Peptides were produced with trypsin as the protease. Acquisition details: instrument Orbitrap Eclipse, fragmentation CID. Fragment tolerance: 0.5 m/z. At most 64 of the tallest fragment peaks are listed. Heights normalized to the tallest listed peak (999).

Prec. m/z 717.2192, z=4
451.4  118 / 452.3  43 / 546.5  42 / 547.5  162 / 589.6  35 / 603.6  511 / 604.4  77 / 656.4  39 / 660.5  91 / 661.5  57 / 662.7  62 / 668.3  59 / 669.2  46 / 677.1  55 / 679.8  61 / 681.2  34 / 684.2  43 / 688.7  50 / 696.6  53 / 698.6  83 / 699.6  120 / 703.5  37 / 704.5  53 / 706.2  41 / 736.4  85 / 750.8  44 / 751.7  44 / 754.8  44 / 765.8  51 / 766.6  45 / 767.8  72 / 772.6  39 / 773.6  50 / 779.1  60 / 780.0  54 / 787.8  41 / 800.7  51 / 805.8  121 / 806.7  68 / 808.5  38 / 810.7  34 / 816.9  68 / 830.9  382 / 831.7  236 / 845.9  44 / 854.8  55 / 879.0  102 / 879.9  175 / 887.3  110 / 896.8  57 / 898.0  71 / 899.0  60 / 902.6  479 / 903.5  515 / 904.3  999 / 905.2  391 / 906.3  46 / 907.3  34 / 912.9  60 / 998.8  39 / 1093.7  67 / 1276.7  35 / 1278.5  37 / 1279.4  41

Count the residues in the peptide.
Number of residues: 14.

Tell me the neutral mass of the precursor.
With 1.00728 as the proton mass, (m/z − 1.00728) × 4 = 2864.848 Da.

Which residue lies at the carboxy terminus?
The residue is lysine (K).

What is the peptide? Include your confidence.
[+304.2071]-LLEIK[+304.2071]PEVELPLK[+304.2071]K[+304.2071] - near certain, 99%

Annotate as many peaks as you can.
451.4 -> y1 +K[+304.2071], 1093.7 -> y4 +PLK[+304.2071], 547.5 -> y4^2, 698.6 -> y10^3, 736.4 -> y11^3 +I, 660.5 -> b3 +[+304.2071]-LLE, 603.6 -> b5^2 +IK[+304.2071], 887.3 -> b10^2, 830.9 -> b9^2 or y9^2, 452.3 -> y1 isotope